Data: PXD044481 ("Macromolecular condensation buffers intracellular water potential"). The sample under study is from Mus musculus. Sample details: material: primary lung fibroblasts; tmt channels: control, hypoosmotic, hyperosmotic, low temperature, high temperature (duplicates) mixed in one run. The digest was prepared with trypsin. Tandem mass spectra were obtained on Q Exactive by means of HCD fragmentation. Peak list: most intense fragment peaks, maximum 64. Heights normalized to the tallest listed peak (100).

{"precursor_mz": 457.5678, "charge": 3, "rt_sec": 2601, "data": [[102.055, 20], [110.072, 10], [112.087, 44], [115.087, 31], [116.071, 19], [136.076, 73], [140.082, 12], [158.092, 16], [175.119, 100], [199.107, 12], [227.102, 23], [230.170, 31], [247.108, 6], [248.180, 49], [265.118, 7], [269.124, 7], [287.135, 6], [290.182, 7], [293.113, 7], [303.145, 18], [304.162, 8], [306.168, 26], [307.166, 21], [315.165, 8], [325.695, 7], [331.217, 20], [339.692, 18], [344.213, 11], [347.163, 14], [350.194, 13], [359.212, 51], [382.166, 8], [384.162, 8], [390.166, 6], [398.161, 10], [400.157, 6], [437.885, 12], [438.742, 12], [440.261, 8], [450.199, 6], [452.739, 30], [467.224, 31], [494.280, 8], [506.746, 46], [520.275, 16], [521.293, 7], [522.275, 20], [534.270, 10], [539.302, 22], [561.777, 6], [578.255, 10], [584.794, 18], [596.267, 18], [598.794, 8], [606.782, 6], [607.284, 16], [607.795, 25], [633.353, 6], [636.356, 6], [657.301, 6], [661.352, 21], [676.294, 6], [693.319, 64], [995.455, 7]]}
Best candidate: (+229.16)-EYRPEYER - 0.99
Modifications: a TMT 6/10/11-plex tag on the N-terminus; Elemental formula: C58[13C]4H92N15[15N]O19; Monoisotopic mass: 1369.6829 Da; Bonds covered: 7 of 7; Species: Mus musculus; Observed mass: 1369.682 Da; Stretches of unproven order: none
Interpreted peaks: y1 = 175.12, Y immonium = 136.08, y5 = 693.32, b1 = 359.21, y7 2+ = 506.75, R-NH3 immonium = 112.09, y3 = 467.22, cleaved tag = 230.17, b5 2+ = 452.74, int. PE = 227.10, b3-NH3 = 661.35, b2 = 522.28, a1 = 331.22, E immonium = 102.06, y4 = 596.27, b3 2+ = 339.69, y1-NH3 = 158.09, y5 2+ = 347.16, int. PE-CO = 199.11, y4-H2O = 578.26, b6 2+ = 534.27, a2 = 494.28, b7 2+ = 598.79, y2 = 304.16, int. EY = 293.11, y7-NH3 = 995.46, int. EY-CO = 265.12, int. PEY = 390.17, y5-NH3 = 676.29, y3-NH3 = 450.20, y2-NH3 = 287.14